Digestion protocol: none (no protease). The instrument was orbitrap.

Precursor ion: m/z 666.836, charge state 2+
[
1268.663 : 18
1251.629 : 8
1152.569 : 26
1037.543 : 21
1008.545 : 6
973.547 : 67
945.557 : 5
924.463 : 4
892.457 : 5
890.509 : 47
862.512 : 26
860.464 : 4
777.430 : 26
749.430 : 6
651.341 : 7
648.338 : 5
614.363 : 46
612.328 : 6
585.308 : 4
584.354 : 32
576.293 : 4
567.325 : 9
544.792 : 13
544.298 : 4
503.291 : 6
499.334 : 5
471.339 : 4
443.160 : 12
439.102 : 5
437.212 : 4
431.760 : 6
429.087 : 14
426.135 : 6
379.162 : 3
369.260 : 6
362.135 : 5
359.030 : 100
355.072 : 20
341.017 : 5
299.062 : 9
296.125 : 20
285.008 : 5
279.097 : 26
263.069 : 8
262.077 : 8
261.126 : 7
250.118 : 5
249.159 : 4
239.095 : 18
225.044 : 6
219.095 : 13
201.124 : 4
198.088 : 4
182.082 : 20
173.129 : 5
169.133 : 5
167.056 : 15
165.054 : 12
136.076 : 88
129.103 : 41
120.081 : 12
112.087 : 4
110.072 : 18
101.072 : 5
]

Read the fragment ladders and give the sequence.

The precursor ion (m/z 666.836, charge 2+) has a neutral mass of 1331.657 Da.

y series, C-terminal end first, starting from the mass of water plus a proton (19.018):
y1 182.082: +163.064 = Y
y2 296.125: +114.043 = N
y3 443.160: +147.035 = M(+15.99)
From the last y ion to the intact peptide (MH+): 889.50 = an unresolved gap

Beginning at a proton (1.007), read the b ions from the N-terminus:
b ion 499.334: +498.327 = an unresolved gap
b ion 614.363: +115.029 = D
b ion 777.430: +163.067 = Y
b ion 890.509: +113.079 = L/I
b ion 1037.543: +147.034 = M(+15.99)
Interval from the last b ion to the full peptide (MH+ less H2O): 277.11 = a gap that fits N + Y (order open)

Result: [498.327 Da]DYLM[+15.9949]NY, incomplete where a mass is shown. L stands for leucine or isoleucine, which have the same mass.

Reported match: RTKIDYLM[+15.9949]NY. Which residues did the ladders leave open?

RTKI weighs 498.328, for the gap of 498.327.
Peptide mass: 1331.654 Da (calculated).

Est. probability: 0.99
Peak labels:
imm R-NH3 112.087
imm Y 136.076
y1 182.082
y2-NH3 279.097
y2 296.125
y3-CH4SO 379.162
y3-NH3 426.135
y3 443.160
a4 471.339
b4 499.334
b9^2 576.293
b5 614.363
a6 749.430
b6 777.430
a7 862.512
b7 890.509
b8-CH4SO 973.547
b8 1037.543